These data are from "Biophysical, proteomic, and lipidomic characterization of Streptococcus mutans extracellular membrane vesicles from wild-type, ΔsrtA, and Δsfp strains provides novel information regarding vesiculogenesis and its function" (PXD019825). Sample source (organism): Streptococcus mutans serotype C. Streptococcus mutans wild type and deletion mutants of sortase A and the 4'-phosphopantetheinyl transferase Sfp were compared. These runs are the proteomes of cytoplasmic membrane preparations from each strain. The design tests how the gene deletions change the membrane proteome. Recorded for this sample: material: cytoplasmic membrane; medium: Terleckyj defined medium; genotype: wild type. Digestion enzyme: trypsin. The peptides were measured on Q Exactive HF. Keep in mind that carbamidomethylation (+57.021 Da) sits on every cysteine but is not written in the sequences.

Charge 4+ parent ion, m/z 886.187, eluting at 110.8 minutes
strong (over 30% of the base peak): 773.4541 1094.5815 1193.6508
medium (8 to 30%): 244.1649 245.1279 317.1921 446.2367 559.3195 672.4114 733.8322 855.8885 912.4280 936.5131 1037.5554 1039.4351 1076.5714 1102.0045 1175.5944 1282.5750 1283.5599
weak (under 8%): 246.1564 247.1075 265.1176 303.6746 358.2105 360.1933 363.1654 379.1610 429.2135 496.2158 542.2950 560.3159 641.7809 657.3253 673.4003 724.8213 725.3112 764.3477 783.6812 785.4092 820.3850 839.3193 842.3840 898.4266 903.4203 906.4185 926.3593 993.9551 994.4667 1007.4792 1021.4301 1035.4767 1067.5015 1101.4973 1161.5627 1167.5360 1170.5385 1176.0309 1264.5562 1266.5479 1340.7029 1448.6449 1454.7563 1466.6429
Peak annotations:
y2: 246.1564
y3: 317.1921
y4: 446.2367
y5: 559.3195
y6: 672.4114
y7: 773.4541
y8: 936.5131
y9: 1037.5554
y10: 1094.5815
y11: 1193.6508
y12: 1340.7029
y13: 1454.7563
b5: 496.2158
b8: 839.3193
b9: 926.3593
b10: 1039.4351
b11: 1167.5360
b12: 1282.5750
b12^2: 641.7809
b14: 1466.6429
b14^2: 733.8322
b16^2: 855.8885
b17^2: 912.4280
b18^2: 993.9551
b20^2: 1101.4973
y4-NH3: 429.2135
y5-NH3: 542.2950
y10-H2O: 1076.5714
b10-H2O: 1021.4301
b12-H2O: 1264.5562
b14-H2O: 1448.6449
b14-H2O^2: 724.8213
b14-NH3^2: 725.3112
b17-H2O^2: 903.4203
b19-H2O^2: 1035.4767
PF internal: 245.1279
YT-H2O internal: 247.1075
YT internal: 265.1176
PFI internal: 358.2105
TNF internal: 363.1654
YTN internal: 379.1610
b20^2 M+1: 1102.0045
Call: AAESHNDNSLKDPSPFIYTNFVGTYTLLEAAR (prob. 0.99)
Modified residues: none
Elemental formula: C158H237N41O52
Theoretical neutral mass: 3540.7161 Da
Protein match: dTDP-glucose 4,6-dehydratase (rfbB, A0AAX1K2Z4)
Location: 83-114
Protein's organism: Streptococcus mutans
Precursor neutral mass: 3540.719 Da
Termini: one end was not made by the enzyme